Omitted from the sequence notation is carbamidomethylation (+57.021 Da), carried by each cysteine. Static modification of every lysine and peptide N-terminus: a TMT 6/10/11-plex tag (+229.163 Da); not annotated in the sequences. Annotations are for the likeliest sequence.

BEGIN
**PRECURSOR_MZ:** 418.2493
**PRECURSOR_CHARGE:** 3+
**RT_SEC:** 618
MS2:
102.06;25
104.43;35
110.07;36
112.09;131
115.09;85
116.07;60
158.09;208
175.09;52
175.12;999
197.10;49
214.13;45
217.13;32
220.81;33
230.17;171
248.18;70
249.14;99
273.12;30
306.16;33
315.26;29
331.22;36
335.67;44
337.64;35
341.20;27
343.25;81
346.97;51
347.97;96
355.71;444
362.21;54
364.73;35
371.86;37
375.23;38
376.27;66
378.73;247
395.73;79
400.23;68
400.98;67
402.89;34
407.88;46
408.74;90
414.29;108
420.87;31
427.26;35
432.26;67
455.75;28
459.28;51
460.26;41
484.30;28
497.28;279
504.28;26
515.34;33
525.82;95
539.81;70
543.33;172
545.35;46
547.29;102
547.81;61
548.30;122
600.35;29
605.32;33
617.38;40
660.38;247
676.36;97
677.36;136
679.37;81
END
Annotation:
175.12: y1
400.23: y3
497.28: y4
249.14: y4 2+
355.71: y6 2+
455.75: y8 2+
343.25: b1
414.29: b2
543.33: b3
600.35: b4
378.73: b5 2+
427.26: b6 2+
539.81: b8 2+
158.09: y1-NH3
315.26: a1
515.34: a3
214.13: internal GR
102.06: E immonium
112.09: R-NH3 immonium
230.17: tag ion
Possible identities:
* IAEGRPPQR 0.99
Formula: C51[13C]4H94N17[15N]O15
Theoretical neutral mass: 1251.7251 Da
Precursor mass error: +0.8 ppm
Matched intensity: 55%
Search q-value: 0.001

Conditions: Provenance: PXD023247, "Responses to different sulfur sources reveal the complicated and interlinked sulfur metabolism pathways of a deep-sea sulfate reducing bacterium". Taxonomy: Oceanidesulfovibrio marinus. Recorded for this sample: run type: fraction series; strain: CS1; material: cells. The protease here was trypsin. Instrument used: Q Exactive Plus. Fragmentation used: HCD.